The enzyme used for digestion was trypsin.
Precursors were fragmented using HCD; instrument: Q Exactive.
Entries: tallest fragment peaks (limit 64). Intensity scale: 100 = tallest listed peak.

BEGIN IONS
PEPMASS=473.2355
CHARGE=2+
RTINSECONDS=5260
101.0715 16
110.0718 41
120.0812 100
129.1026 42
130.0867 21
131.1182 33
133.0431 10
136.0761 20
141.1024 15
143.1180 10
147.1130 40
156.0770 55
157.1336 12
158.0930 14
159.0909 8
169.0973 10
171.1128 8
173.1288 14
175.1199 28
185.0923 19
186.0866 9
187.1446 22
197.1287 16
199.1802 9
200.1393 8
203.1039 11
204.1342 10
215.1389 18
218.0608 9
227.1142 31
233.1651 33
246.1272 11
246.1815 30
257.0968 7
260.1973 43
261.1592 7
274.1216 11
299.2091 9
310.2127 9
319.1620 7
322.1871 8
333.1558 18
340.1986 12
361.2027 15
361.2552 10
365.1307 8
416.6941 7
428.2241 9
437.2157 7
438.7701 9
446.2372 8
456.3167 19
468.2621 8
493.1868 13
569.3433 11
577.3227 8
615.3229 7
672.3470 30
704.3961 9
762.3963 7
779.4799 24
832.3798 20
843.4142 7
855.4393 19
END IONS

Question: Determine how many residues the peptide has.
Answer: It contains 8 residues.

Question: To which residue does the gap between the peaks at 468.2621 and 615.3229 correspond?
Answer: Gap of 147.0608 observed, consistent with residue mass 147.0684 for phenylalanine (F).

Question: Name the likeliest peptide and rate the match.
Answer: {"IC[+57.0215]GFQIAH": "99%"}

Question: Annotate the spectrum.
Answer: 120.0812 immonium F | 156.0770 y1 | 110.0718 immonium H | 227.1142 y2 | 672.3470 y6 | 832.3798 y7 | 333.1558 internal GFQ | 101.0715 immonium Q | 493.1868 internal C[+57.0215]GFQ | 340.1986 y3 | 246.1272 a2 | 274.1216 b2 | 133.0431 immonium C(cam) | 322.1871 y3-H2O | 446.2372 internal GFQI | 365.1307 internal C[+57.0215]GF | 468.2621 y4 | 416.6941 y7^2+ | 615.3229 y5

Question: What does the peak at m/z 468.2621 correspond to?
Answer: The peak at m/z 468.2621 belongs to y4, i.e. the last 4 residues (QIAH), charge 1+.